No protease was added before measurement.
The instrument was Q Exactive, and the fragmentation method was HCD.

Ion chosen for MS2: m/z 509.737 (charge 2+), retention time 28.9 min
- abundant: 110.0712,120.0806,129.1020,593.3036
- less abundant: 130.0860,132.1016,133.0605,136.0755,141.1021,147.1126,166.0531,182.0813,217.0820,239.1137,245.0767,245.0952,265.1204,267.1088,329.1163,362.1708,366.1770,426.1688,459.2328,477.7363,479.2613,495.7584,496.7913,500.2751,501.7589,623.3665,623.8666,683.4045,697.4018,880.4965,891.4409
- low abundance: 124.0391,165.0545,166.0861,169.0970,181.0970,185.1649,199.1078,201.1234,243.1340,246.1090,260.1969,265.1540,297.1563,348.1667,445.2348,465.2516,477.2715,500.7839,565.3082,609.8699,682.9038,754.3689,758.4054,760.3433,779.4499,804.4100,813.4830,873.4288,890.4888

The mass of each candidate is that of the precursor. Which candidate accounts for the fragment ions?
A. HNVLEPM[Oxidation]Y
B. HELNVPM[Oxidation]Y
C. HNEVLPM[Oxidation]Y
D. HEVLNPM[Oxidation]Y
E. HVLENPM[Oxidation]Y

HEVLNPM[Oxidation]Y, option D. Totals of matched b and y ions: 5 for A, 6 for B, 5 for C, 8 for D and 6 for E.

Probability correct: 0.99
Assigned peaks: 110.0712 [immonium H], 136.0755 [immonium Y], 182.0813 [y1], 239.1137 [a2], 265.1204 [y2-CH4SO], 267.1088 [b2], 297.1563 [b5²⁺], 329.1163 [y2], 348.1667 [b3-H2O], 362.1708 [y3-CH4SO], 366.1770 [b3], 426.1688 [y3], 477.7363 [precursor-CH4SO²⁺], 479.2613 [b4], 565.3082 [a5], 593.3036 [b5]